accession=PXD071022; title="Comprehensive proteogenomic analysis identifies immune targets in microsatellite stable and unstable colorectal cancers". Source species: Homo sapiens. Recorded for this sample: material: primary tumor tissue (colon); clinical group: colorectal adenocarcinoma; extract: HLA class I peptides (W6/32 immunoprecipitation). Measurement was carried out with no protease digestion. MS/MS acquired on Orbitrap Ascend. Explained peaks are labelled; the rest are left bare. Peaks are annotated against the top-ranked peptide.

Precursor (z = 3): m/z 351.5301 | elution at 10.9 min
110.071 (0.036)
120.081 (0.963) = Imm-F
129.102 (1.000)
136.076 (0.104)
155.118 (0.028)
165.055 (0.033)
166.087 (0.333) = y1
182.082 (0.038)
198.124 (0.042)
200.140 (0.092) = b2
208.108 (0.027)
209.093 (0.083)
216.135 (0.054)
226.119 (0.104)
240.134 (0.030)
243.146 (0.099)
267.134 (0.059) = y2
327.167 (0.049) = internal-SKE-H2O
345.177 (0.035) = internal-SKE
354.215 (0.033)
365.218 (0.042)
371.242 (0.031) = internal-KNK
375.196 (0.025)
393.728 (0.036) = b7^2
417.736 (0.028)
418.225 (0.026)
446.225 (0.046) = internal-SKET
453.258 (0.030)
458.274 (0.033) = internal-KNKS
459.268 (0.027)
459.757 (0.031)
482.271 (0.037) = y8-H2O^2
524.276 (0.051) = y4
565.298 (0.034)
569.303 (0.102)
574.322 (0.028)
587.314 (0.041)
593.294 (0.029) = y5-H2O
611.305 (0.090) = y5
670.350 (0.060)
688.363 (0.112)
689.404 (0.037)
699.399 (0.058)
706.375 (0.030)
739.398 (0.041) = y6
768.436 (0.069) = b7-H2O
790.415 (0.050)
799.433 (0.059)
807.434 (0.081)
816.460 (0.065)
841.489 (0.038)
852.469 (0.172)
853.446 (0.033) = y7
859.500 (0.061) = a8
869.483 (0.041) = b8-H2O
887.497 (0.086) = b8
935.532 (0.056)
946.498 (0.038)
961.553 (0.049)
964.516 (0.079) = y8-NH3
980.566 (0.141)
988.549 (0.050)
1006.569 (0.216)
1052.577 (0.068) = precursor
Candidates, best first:
#1 AKNKSKETF | 99%
Modifications: none; Molecular formula: C46H77N13O15; Precursor error: +2.1 ppm; Matched intensity: 41%; Bond coverage: 6 of 8; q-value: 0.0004; Protein match: Cell cycle progression protein 1 (CCPG1, Q9ULG6); Residues: 477-485; Organism: Homo sapiens; Measured neutral mass: 1051.568 Da; Order taken from the database: A1-K2, K6-E7